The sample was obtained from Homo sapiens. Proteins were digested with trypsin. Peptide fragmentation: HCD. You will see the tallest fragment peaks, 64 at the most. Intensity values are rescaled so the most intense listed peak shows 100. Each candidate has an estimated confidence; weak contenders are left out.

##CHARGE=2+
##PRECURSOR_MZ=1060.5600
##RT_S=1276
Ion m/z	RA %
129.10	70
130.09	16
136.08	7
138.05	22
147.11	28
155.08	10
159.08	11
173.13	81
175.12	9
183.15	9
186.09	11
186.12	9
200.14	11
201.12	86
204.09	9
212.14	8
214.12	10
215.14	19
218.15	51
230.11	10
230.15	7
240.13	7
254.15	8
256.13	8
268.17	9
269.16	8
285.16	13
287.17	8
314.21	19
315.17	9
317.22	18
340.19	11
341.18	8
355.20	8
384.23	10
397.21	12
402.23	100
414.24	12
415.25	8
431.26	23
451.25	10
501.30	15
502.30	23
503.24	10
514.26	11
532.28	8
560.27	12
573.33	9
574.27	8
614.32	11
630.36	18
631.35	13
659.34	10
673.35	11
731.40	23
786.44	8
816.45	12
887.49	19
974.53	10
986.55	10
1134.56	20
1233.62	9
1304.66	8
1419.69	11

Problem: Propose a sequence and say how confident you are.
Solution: TVLTGTKDAVC(+57.02)SGVTGAANVAK (high, 90%)

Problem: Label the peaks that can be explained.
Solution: 147.11 (y1); 218.15 (y2); 317.22 (y3); 431.26 (y4); 502.30 (y5); 630.36 (y7); 731.40 (y8); 974.53 (y11); 1134.56 (y12); 1304.66 (y14); 1419.69 (y15); 201.12 (b2); 314.21 (b3); 415.25 (b4); 816.45 (b8); 887.49 (b9); 986.55 (b10); 1233.62 (b12); 129.10 (y1-H2O); 130.09 (y1-NH3); 200.14 (y2-H2O); 414.24 (y4-NH3); 173.13 (a2); 159.08 (int. TG); 186.09 (int. AN); 186.12 (int. NV-CO); 212.14 (int. TK-H2O); 214.12 (int. NV); 215.14 (int. LT); 230.11 (int. TGA); 230.15 (int. TK); 269.16 (int. GTK-H2O); 285.16 (int. ANV); 287.17 (int. GTK); 315.17 (int. KDA)

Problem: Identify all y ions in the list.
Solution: y1, y2, y3, y4, y5, y7, y8, y11, y12, y14 and y15.

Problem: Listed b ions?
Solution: b2, b3, b4, b8, b9, b10 and b12.

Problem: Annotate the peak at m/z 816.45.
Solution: The ion at m/z 816.45 is b8, corresponding to the first 8 residues (TVLTGTKD), charge 1+.